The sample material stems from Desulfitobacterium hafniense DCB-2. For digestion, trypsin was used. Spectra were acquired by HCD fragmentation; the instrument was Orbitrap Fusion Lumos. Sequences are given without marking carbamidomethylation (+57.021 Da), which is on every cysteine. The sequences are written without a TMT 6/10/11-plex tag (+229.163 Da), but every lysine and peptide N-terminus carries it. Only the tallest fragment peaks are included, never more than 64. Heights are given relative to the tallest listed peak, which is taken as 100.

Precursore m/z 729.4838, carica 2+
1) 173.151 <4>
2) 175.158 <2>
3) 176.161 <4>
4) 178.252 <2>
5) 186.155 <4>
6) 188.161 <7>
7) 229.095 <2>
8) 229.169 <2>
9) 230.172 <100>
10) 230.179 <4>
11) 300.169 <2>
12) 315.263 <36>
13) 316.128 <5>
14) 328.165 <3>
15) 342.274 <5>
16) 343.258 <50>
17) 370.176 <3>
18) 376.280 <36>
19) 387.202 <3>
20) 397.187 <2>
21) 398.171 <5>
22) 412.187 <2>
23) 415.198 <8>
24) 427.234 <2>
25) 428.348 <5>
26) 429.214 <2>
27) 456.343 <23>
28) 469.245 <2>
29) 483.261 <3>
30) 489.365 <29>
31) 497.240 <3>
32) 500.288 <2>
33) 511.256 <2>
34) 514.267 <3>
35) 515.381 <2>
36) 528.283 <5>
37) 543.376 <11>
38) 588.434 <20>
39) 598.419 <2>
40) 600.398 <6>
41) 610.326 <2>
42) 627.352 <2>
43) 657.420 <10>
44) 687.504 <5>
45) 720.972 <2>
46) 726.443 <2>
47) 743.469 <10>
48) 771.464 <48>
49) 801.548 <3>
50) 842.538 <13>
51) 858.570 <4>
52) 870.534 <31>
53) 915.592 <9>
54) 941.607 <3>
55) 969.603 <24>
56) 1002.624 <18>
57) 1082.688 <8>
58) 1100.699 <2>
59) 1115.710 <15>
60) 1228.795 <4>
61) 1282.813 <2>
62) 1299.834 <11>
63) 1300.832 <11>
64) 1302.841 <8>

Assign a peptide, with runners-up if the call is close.
1. IISGGNVVIK | confident

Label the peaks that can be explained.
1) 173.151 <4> [unassigned]
2) 175.158 <2> [unassigned]
3) 176.161 <4> [unassigned]
4) 178.252 <2> [unassigned]
5) 186.155 <4> [unassigned]
6) 188.161 <7> [unassigned]
7) 229.095 <2> [int(GGN)]
8) 229.169 <2> [unassigned]
9) 230.172 <100> [whole tag]
10) 230.179 <4> [unassigned]
11) 300.169 <2> [unassigned]
12) 315.263 <36> [a1]
13) 316.128 <5> [int(SGGN)]
14) 328.165 <3> [int(GGNV)]
15) 342.274 <5> [unassigned]
16) 343.258 <50> [b1]
17) 370.176 <3> [unassigned]
18) 376.280 <36> [y1]
19) 387.202 <3> [unassigned]
20) 397.187 <2> [unassigned]
21) 398.171 <5> [unassigned]
22) 412.187 <2> [unassigned]
23) 415.198 <8> [unassigned]
24) 427.234 <2> [unassigned]
25) 428.348 <5> [a2]
26) 429.214 <2> [unassigned]
27) 456.343 <23> [b2]
28) 469.245 <2> [unassigned]
29) 483.261 <3> [unassigned]
30) 489.365 <29> [y2]
31) 497.240 <3> [unassigned]
32) 500.288 <2> [unassigned]
33) 511.256 <2> [unassigned]
34) 514.267 <3> [unassigned]
35) 515.381 <2> [a3]
36) 528.283 <5> [unassigned]
37) 543.376 <11> [b3]
38) 588.434 <20> [y3]
39) 598.419 <2> [unassigned]
40) 600.398 <6> [b4]
41) 610.326 <2> [unassigned]
42) 627.352 <2> [unassigned]
43) 657.420 <10> [b5]
44) 687.504 <5> [y4]
45) 720.972 <2> [prec-NH3 2+]
46) 726.443 <2> [unassigned]
47) 743.469 <10> [a6]
48) 771.464 <48> [b6]
49) 801.548 <3> [y5]
50) 842.538 <13> [a7]
51) 858.570 <4> [y6]
52) 870.534 <31> [b7]
53) 915.592 <9> [y7]
54) 941.607 <3> [a8]
55) 969.603 <24> [b8]
56) 1002.624 <18> [y8]
57) 1082.688 <8> [b9]
58) 1100.699 <2> [unassigned]
59) 1115.710 <15> [y9]
60) 1228.795 <4> [unassigned]
61) 1282.813 <2> [unassigned]
62) 1299.834 <11> [unassigned]
63) 1300.832 <11> [unassigned]
64) 1302.841 <8> [unassigned]

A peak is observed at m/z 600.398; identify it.
m/z 600.398 is labelled b4, which refers to the first 4 residues (IISG), charge 1+.

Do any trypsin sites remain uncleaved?
No missed cleavages.